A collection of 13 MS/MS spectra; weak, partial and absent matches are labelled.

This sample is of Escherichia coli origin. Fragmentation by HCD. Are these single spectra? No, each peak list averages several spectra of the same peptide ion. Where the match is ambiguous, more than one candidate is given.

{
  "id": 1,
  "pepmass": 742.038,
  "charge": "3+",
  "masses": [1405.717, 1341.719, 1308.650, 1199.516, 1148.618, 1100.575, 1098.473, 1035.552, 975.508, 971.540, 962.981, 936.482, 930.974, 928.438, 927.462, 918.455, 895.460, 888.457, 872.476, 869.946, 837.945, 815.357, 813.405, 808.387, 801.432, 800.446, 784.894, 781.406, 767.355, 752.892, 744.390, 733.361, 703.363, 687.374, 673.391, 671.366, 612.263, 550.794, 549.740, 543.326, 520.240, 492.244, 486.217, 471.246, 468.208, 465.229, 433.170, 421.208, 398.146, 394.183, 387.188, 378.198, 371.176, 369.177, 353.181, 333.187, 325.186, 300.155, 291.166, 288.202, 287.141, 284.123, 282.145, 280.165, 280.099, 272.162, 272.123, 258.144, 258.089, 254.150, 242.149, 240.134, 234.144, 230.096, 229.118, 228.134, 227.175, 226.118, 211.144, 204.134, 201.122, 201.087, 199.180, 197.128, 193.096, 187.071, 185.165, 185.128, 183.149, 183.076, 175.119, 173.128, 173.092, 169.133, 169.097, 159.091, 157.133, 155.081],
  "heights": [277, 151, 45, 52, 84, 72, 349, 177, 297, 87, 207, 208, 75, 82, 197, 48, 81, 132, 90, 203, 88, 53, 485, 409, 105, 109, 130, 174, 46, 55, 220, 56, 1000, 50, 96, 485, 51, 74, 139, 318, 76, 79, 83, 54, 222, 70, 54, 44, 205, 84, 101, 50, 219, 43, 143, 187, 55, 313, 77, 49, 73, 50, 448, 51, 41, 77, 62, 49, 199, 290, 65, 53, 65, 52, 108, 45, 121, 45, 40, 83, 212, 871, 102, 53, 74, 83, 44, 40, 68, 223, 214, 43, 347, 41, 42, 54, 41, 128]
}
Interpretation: EAVADIGYPC(+57.02)IVKPVM(+15.99)SSSGK (confidence 99%)
Chemical formula: C96H158N24O32S2
Annotated peaks:
703.363  y13++
201.087  b2
813.405  y15++
671.366  y13-CH4SO++
282.145  b3-H2O
808.387  y8
173.092  a2
300.155  b3
1405.717  y13
183.076  b2-H2O
468.208  b5-H2O
744.390  y8-CH4SO
371.176  internal-PC(+57.02)I
201.122  internal-DI-CO
936.482  y9
962.981  y18++
869.946  y16++
258.089  internal-PC(+57.02)
927.462  y17++
1035.552  y10
781.406  y15-CH4SO++
1341.719  y13-CH4SO
353.181  b4-H2O
784.894  y14++
229.118  internal-DI
872.476  y9-CH4SO
837.945  y16-CH4SO++
971.540  y10-CH4SO
204.134  y2
486.217  b5
187.071  internal-AD
895.460  y17-CH4SO++
291.166  y3
272.162  a3
930.974  y18-CH4SO++
465.229  y5
242.149  internal-AVA
752.892  y14-CH4SO++
197.128  internal-PV
230.096  internal-PC(+57.02)-CO
612.263  y6
378.198  y4
169.133  internal-PV-CO

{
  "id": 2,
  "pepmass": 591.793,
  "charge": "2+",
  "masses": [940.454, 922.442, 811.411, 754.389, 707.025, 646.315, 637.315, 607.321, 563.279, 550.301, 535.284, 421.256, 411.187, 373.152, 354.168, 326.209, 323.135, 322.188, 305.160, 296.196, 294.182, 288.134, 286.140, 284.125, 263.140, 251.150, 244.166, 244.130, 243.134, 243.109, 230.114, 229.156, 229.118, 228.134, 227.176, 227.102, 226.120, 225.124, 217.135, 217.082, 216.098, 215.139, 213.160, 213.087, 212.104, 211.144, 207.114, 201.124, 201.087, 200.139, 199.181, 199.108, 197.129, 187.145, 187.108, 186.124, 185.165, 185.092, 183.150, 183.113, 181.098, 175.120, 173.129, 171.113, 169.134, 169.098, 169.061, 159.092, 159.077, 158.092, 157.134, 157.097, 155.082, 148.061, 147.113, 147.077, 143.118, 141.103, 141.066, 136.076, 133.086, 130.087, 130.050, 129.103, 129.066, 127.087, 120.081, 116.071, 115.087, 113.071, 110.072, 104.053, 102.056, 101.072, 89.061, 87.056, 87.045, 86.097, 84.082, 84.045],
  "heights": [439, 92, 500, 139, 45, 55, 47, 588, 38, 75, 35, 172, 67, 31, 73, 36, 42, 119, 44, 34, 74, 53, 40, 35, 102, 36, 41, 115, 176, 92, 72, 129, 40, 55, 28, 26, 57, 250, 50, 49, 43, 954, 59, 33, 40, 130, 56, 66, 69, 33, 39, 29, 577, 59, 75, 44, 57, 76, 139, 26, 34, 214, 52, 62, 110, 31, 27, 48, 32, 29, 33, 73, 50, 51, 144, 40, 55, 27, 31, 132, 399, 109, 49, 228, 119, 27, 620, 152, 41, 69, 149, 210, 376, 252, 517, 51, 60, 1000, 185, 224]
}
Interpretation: EIEGFGEVFR (confidence 99%)
Chemical formula: C54H79N13O17
Annotated peaks:
86.097  Imm-L/I
215.139  a2
120.081  Imm-F
607.321  y5
811.411  y7
940.454  y8
102.056  a1
225.124  b2-H2O
84.045  Imm-E-H2O
175.120  y1
243.134  b2
421.256  y3
754.389  y6
322.188  y2
922.442  y8-H2O
550.301  y4
354.168  b3-H2O
411.187  b4-H2O
201.124  internal-EV-CO
305.160  y2-NH3
229.118  internal-EV
286.140  internal-GEV
158.092  y1-NH3

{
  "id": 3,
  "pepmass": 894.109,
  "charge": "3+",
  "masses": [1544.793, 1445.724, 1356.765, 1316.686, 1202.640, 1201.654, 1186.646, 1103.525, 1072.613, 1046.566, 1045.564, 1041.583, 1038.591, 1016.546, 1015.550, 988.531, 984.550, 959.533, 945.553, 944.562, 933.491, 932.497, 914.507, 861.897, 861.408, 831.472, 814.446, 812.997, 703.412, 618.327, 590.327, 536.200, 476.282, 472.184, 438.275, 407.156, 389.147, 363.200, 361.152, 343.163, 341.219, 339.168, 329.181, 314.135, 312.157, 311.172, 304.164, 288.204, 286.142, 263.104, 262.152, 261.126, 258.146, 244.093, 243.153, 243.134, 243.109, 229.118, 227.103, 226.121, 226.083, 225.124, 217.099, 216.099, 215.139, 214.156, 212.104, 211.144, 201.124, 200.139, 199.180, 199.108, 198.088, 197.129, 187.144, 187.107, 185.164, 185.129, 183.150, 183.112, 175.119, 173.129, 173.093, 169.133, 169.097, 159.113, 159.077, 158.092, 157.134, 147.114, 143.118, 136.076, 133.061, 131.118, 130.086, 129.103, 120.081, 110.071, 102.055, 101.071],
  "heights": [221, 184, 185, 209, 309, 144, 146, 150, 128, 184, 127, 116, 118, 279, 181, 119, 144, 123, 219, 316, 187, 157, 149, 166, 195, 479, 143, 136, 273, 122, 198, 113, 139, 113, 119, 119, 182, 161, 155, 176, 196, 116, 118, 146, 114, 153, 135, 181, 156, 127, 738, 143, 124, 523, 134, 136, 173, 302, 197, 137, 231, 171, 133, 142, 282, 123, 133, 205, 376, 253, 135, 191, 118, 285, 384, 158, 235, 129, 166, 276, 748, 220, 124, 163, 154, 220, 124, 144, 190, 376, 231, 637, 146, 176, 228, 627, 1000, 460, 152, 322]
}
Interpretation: ENYEIM(+15.99)TPESIGLN(+0.98)QIQLNLTSR (confidence 99%)
Chemical formula: C114H186N30O42S
Annotated peaks:
175.119  y1
262.152  y2
136.076  Imm-Y
244.093  b2
831.472  y7
101.071  Imm-Q
944.562  y8
703.412  y6
226.083  b2-H2O
945.553  y8 iso1
590.327  y5
341.219  internal-LNL
389.147  b3-H2O
363.200  y3
286.142  internal-GLN(+0.98)
311.172  internal-NLT-H2O
102.055  a1
314.135  internal-PES
158.092  y1-NH3
814.446  y7-NH3
216.099  a2
476.282  y4
1072.613  y9
258.146  internal-SIG
407.156  b3
329.181  internal-NLT
536.200  b4

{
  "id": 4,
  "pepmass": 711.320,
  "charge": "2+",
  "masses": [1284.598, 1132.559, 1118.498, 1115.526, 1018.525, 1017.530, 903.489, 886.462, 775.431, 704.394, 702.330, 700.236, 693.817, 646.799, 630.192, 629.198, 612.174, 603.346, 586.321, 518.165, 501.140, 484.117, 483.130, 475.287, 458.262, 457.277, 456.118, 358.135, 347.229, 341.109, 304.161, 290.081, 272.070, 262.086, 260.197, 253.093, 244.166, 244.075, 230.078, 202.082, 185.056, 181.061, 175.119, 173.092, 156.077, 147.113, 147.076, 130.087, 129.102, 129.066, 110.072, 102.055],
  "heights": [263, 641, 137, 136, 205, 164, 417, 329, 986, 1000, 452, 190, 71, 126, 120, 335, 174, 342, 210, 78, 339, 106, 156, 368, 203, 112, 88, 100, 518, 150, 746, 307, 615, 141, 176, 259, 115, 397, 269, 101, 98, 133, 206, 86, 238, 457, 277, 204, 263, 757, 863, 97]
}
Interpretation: EC(+57.02)NN(+0.98)QATQQSLK (confidence 50%); or EC(+57.02)N(+0.98)NQATQQSLK (confidence 50%)
The site of the modification is ambiguous.
Annotated peaks (first sequence):
704.394  y6
775.431  y7
1132.559  y10
272.070  b2-H2O
347.229  y3
147.113  y1
903.489  y8
475.287  y4
603.346  y5
501.140  b4-H2O
629.198  b5-H2O
886.462  y8-NH3
290.081  b2
230.078  internal-NN(+0.98)
129.102  y1-H2O
586.321  y5-NH3
1018.525  y9
130.087  y1-NH3
458.262  y4-NH3
700.236  b6-H2O
260.197  y2
262.086  a2
1115.526  y10-NH3
646.799  y11++
630.192  b5-H2O iso1
457.277  y4-H2O
202.082  internal-NN(+0.98)-CO
358.135  internal-NN(+0.98)Q
102.055  a1
173.092  internal-AT
518.165  internal-C(+57.02)NN(+0.98)Q

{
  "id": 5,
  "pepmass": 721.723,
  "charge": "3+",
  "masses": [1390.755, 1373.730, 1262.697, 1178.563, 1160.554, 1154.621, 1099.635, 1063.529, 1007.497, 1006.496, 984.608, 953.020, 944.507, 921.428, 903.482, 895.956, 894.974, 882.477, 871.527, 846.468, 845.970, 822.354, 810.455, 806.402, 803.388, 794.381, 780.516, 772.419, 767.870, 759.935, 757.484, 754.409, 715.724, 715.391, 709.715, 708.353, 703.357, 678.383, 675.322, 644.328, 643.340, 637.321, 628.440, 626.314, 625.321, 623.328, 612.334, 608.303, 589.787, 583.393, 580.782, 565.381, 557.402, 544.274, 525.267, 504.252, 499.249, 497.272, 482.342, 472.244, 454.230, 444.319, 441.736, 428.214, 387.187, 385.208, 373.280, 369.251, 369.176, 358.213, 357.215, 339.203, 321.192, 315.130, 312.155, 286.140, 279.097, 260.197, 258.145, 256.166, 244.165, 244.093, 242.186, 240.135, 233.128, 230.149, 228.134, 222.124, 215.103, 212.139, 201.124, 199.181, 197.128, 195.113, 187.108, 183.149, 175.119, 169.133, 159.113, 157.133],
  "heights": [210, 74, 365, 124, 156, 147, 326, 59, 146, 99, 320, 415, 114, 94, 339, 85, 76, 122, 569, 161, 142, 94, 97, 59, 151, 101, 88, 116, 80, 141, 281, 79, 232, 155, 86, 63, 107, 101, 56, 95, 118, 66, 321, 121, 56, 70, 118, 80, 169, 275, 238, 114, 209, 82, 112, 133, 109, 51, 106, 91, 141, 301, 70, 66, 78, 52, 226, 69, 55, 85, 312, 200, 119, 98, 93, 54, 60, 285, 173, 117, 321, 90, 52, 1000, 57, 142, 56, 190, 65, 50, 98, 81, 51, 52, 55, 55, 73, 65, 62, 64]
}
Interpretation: EKVDATKQYDIN(+0.98)EAIALLK (confidence 99%)
Chemical formula: C96H159N23O33
Annotated peaks:
240.135  b2-H2O
628.440  y6
357.215  b3
444.319  y4
260.197  y2
757.484  y7
580.782  b10-H2O++
715.724  precursor-H2O+++
373.280  y3
557.402  y5
339.203  b3-H2O
258.145  b2
589.787  b10++
846.468  y15++
1160.554  b10-H2O
230.149  a2
454.230  b4-H2O
1178.563  b10
882.477  b8-H2O
626.314  b6-H2O
256.166  internal-AIA
772.419  b7
944.507  y17-H2O++
525.267  b5-H2O
644.328  b6
472.244  b4
358.213  internal-TKQ
895.956  b16++
754.409  b7-H2O
387.187  internal-VDAT
894.974  y16-H2O++
1373.730  y12-H2O
441.736  b8-H2O++
369.251  internal-AIAL
637.321  b11-H2O++
215.103  internal-VD
279.097  internal-YD
1063.529  b9
187.108  internal-VD-CO
286.140  internal-VDA
385.208  internal-EAIA
242.186  y2-H2O

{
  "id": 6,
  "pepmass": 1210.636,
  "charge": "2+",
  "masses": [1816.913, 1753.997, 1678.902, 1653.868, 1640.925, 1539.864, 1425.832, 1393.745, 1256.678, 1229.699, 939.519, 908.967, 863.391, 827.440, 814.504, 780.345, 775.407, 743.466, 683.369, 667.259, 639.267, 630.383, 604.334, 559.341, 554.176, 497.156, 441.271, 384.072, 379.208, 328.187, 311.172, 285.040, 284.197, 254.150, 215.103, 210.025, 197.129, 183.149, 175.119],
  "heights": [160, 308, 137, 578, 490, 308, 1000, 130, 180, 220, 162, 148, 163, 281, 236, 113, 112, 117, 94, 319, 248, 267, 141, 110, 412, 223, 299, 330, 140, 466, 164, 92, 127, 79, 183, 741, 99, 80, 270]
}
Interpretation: DVLLYYPYHTFEHVLELLR (confidence 90%)
Chemical formula: C117H170N26O30
Annotated peaks:
1653.868  y13
328.187  b3
441.271  b4
827.440  y13++
175.119  y1
215.103  b2
1816.913  y14
908.967  y14++
604.334  b5
1393.745  y11

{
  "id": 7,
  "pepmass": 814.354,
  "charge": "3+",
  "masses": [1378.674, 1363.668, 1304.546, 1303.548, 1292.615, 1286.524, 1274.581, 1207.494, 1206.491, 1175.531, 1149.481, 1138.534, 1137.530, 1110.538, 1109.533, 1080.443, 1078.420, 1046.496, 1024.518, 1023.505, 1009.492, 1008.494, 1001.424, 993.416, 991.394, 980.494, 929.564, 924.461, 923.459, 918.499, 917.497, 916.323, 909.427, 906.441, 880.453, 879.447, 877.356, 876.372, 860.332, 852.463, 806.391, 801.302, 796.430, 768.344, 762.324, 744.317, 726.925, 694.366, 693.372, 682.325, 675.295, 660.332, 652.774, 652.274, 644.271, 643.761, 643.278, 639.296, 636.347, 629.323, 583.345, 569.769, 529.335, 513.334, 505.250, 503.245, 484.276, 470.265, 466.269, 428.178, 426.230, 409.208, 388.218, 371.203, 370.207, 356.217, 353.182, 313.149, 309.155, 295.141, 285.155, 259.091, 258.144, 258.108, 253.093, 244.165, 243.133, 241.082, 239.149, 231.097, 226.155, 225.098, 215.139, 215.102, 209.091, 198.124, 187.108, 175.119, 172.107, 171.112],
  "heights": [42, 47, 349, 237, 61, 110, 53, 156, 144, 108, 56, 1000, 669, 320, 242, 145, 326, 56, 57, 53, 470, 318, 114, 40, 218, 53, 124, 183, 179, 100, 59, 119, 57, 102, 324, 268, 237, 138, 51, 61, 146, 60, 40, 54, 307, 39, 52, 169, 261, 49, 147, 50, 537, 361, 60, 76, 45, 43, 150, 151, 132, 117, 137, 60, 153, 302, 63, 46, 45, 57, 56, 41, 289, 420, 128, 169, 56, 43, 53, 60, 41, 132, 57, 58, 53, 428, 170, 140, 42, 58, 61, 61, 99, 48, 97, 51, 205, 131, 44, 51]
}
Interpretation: DVRPPAGWEEPGASN(+0.98)N(+0.98)SGDN(+0.98)GSPK (confidence 99%)
Chemical formula: C101H149N29O42
Annotated peaks:
1137.530  b10
652.774  y14++
244.165  y2
371.203  b3
1304.546  y14
1110.538  a10 iso1
1008.494  b9
762.324  y8
503.245  y5
388.218  y4
879.447  b8
693.372  b7
1109.533  a10
877.356  y9
187.108  a2
694.366  b7 iso1
1207.494  y13
636.347  b6
675.295  y7
370.207  y4-H2O
1286.524  y14-H2O
643.761  y14-H2O++
226.155  y2-H2O
644.271  y14-H2O++ iso1
428.178  internal-PGASN(+0.98)
1274.581  b12-NH3
980.494  a9
860.332  y9-NH3
215.102  b2
313.149  internal-PGAS
744.317  y8-H2O

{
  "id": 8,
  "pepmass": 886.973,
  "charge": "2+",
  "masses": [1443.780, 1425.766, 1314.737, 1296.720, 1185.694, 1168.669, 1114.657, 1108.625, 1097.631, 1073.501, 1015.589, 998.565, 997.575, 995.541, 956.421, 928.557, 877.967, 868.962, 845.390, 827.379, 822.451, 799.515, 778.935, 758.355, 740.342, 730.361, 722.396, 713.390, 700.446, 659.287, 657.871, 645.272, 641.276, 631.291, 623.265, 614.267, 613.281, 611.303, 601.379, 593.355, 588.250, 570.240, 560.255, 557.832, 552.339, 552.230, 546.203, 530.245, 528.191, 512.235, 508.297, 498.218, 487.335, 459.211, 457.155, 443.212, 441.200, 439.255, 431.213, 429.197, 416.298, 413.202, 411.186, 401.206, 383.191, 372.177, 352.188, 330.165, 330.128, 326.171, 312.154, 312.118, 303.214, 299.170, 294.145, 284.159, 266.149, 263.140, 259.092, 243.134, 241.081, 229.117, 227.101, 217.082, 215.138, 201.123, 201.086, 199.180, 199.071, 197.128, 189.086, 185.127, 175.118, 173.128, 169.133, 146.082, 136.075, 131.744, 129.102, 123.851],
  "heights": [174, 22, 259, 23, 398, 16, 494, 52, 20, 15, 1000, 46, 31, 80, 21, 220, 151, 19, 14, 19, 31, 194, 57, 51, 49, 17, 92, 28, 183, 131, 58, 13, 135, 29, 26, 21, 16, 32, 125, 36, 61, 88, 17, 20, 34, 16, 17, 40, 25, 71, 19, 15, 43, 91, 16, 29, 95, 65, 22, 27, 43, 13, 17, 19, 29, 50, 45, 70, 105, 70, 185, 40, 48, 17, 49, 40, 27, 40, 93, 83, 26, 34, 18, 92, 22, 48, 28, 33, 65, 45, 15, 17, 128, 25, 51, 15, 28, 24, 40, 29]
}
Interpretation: ESIEEAVSEVVNALKR (confidence 99%)
Chemical formula: C75H129N21O28
Annotated peaks:
1015.589  y9
1114.657  y10
1185.694  y11
1314.737  y12
928.557  y8
799.515  y7
312.154  b3-H2O
700.446  y6
1443.780  y13
877.967  precursor-H2O++
641.276  b6-H2O
659.287  b6
175.118  y1
601.379  y5
330.128  internal-EEA
441.200  b4-H2O
259.092  internal-EE
217.082  b2
722.396  y13++
459.211  b4
570.240  b5-H2O
243.134  internal-IE
330.165  b3
199.071  b2-H2O
588.250  b5
657.871  y12++
778.935  y14++
758.355  b7
372.177  internal-IEE
740.342  b7-H2O
303.214  y2
201.123  internal-SI
998.565  y9-NH3
487.335  y4
416.298  y3
312.118  internal-EEA-H2O
593.355  y11++
229.117  internal-EV
822.451  y15++
997.575  y9-H2O
443.212  internal-IEEA
631.291  a6
713.390  y13-H2O++
201.086  internal-EA
429.197  internal-EEAV
241.081  internal-EE-H2O
173.128  internal-SI-CO
1296.720  y12-H2O
215.138  internal-IE-CO
1425.766  y13-H2O
431.213  a4
956.421  b9-H2O
1097.631  y10-NH3
557.832  y10++
508.297  y9++
827.379  b8-H2O
560.255  a5
730.361  a7
299.170  internal-NAL
185.127  internal-AL
1168.669  y11-NH3
189.086  a2
1073.501  b10
845.390  b8

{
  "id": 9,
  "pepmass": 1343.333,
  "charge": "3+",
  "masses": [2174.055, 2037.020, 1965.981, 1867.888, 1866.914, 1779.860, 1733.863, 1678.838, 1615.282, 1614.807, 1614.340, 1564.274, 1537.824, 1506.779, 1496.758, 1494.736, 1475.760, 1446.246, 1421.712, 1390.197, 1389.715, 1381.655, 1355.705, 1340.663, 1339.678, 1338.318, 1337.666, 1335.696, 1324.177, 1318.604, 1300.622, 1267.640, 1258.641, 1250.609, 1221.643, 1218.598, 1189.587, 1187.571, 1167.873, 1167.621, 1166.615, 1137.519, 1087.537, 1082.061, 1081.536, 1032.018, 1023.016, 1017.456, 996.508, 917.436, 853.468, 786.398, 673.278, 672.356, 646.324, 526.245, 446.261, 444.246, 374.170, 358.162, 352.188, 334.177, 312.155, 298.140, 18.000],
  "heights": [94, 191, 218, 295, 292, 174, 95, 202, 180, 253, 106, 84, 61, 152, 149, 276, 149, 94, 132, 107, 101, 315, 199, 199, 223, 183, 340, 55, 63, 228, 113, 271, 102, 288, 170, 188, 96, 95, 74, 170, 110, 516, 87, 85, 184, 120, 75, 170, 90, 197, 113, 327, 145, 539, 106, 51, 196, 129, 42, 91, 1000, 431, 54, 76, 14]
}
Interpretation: ELDWEKTDGLMPVIVQHAVSGEVLMLGYMNPEALDK (confidence 99%)
Chemical formula: C179H283N43O56S3
Annotated peaks:
672.356  y6
1137.519  y10
334.177  internal-LGY
1337.666  precursor-NH3+++
786.398  y7
1381.655  y12
1867.888  y17 iso1
1866.914  y17
1250.609  y11
1494.736  y13
1267.640  b23++
1318.604  b11
1965.981  y18
1678.838  b30++
1355.705  y25++
917.436  y8
446.261  y4
2037.020  y19
1081.536  b19++
1779.860  y16
1017.456  b8
673.278  b5
1032.018  b18++
1300.622  b11-H2O
1390.197  b25++ iso1
1614.340  y30++
1258.641  b23-H2O++
1389.715  b25++
1733.863  y32-H2O++
1187.571  b10
1446.246  b26++
2174.055  y20
358.162  b3
996.508  b17++
1087.537  y20++
298.140  internal-PEA
1023.016  b18-H2O++
1324.177  b24++
526.245  b4-H2O

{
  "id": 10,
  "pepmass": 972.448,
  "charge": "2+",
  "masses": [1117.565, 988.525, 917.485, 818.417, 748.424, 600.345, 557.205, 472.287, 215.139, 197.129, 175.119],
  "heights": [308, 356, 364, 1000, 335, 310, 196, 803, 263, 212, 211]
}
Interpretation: E(-18.01)IYEM(+15.99)YEAVSMQPSLR (confidence 90%)
Chemical formula: C85H130N20O28S2
Annotated peaks:
818.417  y7
472.287  y4
917.485  y8
988.525  y9
600.345  y5
1117.565  y10
197.129  a2
175.119  y1

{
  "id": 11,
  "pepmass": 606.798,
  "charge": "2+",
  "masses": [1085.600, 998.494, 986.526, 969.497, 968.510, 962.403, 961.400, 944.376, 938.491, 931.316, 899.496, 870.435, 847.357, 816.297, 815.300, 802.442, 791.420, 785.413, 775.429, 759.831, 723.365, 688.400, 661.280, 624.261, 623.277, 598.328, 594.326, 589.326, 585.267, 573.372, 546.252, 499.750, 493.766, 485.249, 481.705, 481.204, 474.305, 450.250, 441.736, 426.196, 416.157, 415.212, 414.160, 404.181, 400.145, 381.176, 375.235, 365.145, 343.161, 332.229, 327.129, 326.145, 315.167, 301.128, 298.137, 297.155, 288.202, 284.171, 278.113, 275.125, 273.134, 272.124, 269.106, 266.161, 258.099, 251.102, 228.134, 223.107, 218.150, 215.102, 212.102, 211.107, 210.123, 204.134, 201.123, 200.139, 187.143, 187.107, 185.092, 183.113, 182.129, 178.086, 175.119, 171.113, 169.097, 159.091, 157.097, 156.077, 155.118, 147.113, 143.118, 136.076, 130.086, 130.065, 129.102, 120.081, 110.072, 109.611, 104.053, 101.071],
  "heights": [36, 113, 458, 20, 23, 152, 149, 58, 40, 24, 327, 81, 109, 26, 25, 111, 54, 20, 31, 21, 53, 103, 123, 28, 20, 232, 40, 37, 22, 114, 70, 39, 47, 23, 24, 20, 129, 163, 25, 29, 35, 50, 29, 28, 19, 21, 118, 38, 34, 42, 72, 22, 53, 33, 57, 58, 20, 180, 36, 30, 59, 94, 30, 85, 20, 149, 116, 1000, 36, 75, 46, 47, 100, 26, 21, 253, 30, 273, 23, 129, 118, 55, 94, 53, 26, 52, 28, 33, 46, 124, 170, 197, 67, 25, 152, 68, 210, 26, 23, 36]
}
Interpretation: DVGAFEFDKGK (confidence 90%)
Chemical formula: C55H81N13O18
Annotated peaks:
187.107  a2
129.102  y1-H2O
147.113  y1
998.494  y9
272.124  b3
870.435  y7
215.102  b2
120.081  Imm-F
130.086  y1-NH3
723.365  y6
315.167  a4
332.229  y3
594.326  y5
499.750  y9++
343.161  b4
204.134  y2

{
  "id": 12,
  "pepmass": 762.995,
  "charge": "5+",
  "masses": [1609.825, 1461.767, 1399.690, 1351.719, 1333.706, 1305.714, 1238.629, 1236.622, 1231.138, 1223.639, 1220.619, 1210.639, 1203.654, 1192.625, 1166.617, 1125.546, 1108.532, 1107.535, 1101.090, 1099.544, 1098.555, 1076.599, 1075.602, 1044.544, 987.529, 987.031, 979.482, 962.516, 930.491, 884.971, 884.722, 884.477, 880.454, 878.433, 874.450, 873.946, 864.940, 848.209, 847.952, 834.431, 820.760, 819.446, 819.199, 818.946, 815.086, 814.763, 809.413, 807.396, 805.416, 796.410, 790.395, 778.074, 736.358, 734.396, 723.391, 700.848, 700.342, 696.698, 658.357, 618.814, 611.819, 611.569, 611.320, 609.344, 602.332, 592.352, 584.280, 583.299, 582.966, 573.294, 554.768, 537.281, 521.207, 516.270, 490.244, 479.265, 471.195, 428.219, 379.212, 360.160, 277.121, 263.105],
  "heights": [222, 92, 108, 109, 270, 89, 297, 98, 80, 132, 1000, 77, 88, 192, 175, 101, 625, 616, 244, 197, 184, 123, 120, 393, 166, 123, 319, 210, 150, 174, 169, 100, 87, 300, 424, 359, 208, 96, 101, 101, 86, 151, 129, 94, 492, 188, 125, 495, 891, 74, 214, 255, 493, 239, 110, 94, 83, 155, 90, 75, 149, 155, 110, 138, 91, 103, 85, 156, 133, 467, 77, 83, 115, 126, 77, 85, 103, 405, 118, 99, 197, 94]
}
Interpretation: EFFDLRPYGLIQMLDLLHPIYKETAAYGHFGR (confidence 99%)
Chemical formula: C180H264N44O46S
Annotated peaks:
1220.619  b10-H2O
805.416  y14++
1108.532  y10
1107.535  b9-H2O
807.396  y7
736.358  y6
573.294  y5
874.450  y15++ iso1
1044.544  y18++
873.946  y15++
979.482  y9
878.433  y8
1238.629  b10
1333.706  b11-H2O
778.074  y20+++
1101.090  y19++
734.396  y19+++
1609.825  y14
790.395  b6-H2O
864.940  y15-H2O++
277.121  b2
1166.617  y20++
987.529  y17++ iso1
583.299  y15+++ iso1
696.698  y18+++
930.491  y16++
582.966  y15+++
516.270  y4
987.031  y17++
379.212  y3
521.207  b4-H2O
1351.719  b11
1399.690  y12
1125.546  b9
360.160  internal-MLD
1236.622  y11
263.105  internal-FD
700.848  y12++ iso1
1461.767  b12-H2O
658.357  y17+++
820.760  y21+++
479.265  internal-DLLH
537.281  y14+++
700.342  y12++
1210.639  a10
490.244  y9++
554.768  y10++
618.814  y11++
796.410  y14-H2O++

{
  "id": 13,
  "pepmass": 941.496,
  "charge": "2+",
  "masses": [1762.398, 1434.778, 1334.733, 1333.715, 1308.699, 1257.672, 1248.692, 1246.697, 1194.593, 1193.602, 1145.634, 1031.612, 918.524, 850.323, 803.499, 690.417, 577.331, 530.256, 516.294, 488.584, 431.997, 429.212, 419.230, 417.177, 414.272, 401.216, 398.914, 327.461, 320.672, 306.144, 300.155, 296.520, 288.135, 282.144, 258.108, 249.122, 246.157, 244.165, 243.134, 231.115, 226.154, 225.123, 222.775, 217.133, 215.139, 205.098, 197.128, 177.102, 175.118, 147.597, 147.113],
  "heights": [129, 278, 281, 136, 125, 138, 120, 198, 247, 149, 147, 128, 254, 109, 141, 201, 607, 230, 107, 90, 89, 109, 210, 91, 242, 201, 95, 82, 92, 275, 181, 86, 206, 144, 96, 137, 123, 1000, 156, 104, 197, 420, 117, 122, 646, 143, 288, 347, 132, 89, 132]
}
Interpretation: EIGFTSTN(+0.98)IDLIYGLPK (confidence 99%)
Chemical formula: C87H136N18O28
Annotated peaks:
244.165  y2
215.139  a2
577.331  y5
225.123  b2-H2O
177.102  internal-GF-CO
1334.733  y12
306.144  internal-GFT
918.524  y8
414.272  y4
530.256  b5-H2O
419.230  internal-IGFT
288.135  internal-GFT-H2O
690.417  y6
226.154  y2-H2O
300.155  b3
243.134  b2
282.144  b3-H2O
205.098  internal-GF
803.499  y7
249.122  internal-FT
147.113  y1
1031.612  y9
429.212  b4-H2O
231.115  internal-FT-H2O